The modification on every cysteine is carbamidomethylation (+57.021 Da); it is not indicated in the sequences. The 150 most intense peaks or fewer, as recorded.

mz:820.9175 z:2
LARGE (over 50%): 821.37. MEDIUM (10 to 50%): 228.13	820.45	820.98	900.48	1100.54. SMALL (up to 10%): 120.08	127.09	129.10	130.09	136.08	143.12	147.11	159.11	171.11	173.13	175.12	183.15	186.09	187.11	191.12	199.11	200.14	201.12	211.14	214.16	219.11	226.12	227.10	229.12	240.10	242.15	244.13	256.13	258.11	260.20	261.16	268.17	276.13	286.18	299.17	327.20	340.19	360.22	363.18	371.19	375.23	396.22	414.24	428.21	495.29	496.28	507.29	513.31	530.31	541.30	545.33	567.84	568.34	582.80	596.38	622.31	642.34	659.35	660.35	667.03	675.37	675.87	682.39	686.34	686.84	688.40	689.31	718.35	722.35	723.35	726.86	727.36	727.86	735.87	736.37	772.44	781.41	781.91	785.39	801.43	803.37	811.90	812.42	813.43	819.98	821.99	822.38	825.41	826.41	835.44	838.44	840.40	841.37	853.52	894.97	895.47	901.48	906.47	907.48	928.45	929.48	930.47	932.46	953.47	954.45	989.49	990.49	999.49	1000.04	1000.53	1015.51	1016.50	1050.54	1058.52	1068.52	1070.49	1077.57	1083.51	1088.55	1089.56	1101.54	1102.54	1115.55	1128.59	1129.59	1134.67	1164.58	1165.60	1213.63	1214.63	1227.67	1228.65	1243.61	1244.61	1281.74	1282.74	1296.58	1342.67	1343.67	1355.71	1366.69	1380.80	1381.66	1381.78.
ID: AVQEITADMHGLDLK (high)
Molecular formula: C70H117N19O24S
Calculated monoisotopic mass: 1639.8240 Da
Intensity explained: 18%
Residues the ladder does not order: A1-V2, G11-D13
Annotated peaks: 147.11 [y1+], 260.20 [y2+], 545.33 [y5+], 682.39 [y6+], 813.43 [y7+], 928.45 [y8+], 999.49 [y9+], 1100.54 [y10+], 1213.63 [y11+], 1342.67 [y12+], 735.87 [y13++], 171.11 [b2+], 299.17 [b3+], 428.21 [b4+], 541.30 [b5+], 642.34 [b6+], 129.10 [y1-H2O+], 130.09 [y1-NH3+], 1083.51 [y10-NH3+], 726.86 [y13-H2O++], 727.36 [y13-NH3++], 143.12 [a2+], 371.19 [int(QEI)], 727.86 [y13-NH3++ 13C], 736.37 [y13++ 13C], 1101.54 [y10+ 13C], 1102.54 [y10+ 13C2], 1214.63 [y11+ 13C], 1343.67 [y12+ 13C]
Another precursor seems to contribute: SVVQVLDPDQTQALK (2+), giving 187.11 [b2+], 286.18 [b3+], 414.24 [b4+], 513.31 [b5+], 688.40 [y6+], 900.48 [y8+], 1015.51 [y9+], 1128.59 [y10+], 1227.67 [y11+], 1355.71 [y12+]

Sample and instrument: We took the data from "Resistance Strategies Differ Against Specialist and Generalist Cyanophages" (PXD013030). Recorded for this sample: organism: Synechococcus; treatment: cyanophage infection. The digestion used trypsin. Acquisition details: instrument Q Exactive, fragmentation HCD.